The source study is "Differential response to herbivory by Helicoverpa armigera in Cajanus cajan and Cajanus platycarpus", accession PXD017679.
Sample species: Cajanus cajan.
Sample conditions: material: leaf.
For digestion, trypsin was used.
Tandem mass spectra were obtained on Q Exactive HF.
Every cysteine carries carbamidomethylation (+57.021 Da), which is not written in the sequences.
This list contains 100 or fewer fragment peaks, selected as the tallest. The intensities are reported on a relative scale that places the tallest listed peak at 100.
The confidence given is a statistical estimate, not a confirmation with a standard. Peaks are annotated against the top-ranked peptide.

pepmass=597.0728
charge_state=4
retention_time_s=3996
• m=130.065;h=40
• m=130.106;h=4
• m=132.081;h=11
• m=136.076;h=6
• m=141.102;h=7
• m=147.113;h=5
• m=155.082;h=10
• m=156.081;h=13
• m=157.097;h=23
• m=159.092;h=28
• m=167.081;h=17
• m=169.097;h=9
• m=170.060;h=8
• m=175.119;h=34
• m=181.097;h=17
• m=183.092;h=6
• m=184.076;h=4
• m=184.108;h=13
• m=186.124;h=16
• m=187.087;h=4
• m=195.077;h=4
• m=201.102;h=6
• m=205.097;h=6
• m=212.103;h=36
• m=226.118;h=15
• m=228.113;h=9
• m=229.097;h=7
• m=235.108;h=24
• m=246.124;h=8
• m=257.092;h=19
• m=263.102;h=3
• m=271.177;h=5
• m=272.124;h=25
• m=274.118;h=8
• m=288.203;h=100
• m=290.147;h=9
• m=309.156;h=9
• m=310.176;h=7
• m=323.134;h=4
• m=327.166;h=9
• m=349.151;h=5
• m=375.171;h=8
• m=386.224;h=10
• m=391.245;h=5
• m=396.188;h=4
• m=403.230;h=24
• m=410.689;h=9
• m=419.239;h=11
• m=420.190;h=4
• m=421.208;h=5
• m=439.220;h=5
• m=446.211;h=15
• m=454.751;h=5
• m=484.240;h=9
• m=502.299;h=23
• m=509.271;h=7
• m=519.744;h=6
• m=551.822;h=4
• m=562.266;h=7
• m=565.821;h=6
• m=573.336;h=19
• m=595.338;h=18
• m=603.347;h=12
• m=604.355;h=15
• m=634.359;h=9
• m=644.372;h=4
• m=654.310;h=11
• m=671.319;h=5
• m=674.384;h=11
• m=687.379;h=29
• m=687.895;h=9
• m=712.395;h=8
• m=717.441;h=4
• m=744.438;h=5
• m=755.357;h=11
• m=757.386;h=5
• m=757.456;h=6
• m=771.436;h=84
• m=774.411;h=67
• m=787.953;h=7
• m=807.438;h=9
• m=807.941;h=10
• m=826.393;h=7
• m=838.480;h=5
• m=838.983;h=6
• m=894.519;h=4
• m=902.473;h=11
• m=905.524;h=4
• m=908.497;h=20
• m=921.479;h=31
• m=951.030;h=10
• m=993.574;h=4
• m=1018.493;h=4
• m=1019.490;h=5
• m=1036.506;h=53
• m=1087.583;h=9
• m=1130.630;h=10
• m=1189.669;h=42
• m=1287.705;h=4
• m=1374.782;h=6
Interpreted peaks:
| m/z | ion |
|---|---|
| 175.119 | y1 +R |
| 288.203 | y2 +L |
| 403.230 | y3 +D |
| 502.299 | y4 +V |
| 603.347 | y5 +T |
| 674.384 | y6 +A |
| 771.436 | y7 +P |
| 386.224 | y7++ |
| 908.497 | y8 +H |
| 454.751 | y8++ |
| 1189.669 | y11 +PAI |
| 595.338 | y11++ |
| 1374.782 | y13 +GK |
| 687.895 | y13++ |
| 744.438 | y14++ +I |
| 787.953 | y15++ +S |
| 838.480 | y16++ +T |
| 951.030 | y19++ +PGA |
| 634.359 | y19+++ |
| 274.118 | b2 +WS |
| 271.177 | y2-NH3 |
| 246.124 | a2 |
| 226.118 | PGA internal |
| 309.156 | PNP internal |
| 327.166 | PGAT internal |
| 396.188 | SPNP internal |
| 419.239 | PAIH internal |
| 484.240 | PATVD internal |
| 159.092 | imm W |
| 838.983 | y16++ 13C |
Likeliest peptide: WSPNPGATSIGKPAIHPATVDLR - 99%
Modifications: none; Formula: C107H169N31O31; Theoretical neutral mass: 2384.2601 Da; Mass error: +0.8 ppm; Bond coverage: 15 of 22; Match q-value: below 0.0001; Source protein: Pyrophosphate--fructose 6-phosphate 1-phosphotransferase subunit alpha (PFP-ALPHA, A0A151TEY0); Stretches of unproven order: W1-S2, P3-N4, P5-A7, G11-K12, P13-I15
Probable co-eluting peptide: GVDFSNAVLDR (2+, m/z 596.80): b2 157.097, b3 272.124, y2 290.147, y5 573.336, y6 687.379, y7 774.411, y8 921.479, y9 1036.506